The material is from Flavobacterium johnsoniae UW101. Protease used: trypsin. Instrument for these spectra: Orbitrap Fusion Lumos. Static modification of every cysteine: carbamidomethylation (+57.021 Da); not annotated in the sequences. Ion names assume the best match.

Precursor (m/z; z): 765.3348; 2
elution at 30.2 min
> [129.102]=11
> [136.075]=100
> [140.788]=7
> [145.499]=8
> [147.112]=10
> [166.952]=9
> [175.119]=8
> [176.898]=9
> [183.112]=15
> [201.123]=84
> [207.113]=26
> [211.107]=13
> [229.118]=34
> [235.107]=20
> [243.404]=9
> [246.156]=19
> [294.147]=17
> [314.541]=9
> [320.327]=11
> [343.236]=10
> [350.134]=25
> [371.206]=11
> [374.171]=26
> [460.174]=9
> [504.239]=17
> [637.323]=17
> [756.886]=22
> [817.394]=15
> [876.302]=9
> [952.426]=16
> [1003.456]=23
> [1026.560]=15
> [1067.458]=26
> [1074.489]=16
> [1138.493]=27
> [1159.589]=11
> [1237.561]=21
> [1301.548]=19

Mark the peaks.
- y1, 147.11
- y2, 294.15
- y5, 637.32
- y8, 952.43
- y9, 1067.46
- y10, 1138.49
- y11, 1301.55
- b2, 229.12
- y1-H2O, 129.10
- y3-CH4SO, 343.24
- y7-CH4SO, 817.39
- y9-CH4SO, 1003.46
- y10-CH4SO, 1074.49
- y11-CH4SO, 1237.56
- b2-H2O, 211.11
- b3-H2O, 374.17
- a2, 201.12
- YA-CO internal, 207.11
- YA internal, 235.11
- YAD internal, 350.13
- immonium Y, 136.08

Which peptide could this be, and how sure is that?
EVYADADETELM(ox)K
P(correct): 99%

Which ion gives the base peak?
That peak, m/z 136.075, is immonium Y: the immonium ion of tyrosine.

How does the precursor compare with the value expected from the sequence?
Calculated m/z 765.3374 implies an error of -3.4 ppm.

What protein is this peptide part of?
YicC family protein (Fjoh_0741, A5FLY7), residues 93 to 105.

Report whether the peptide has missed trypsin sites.
The peptide contains none.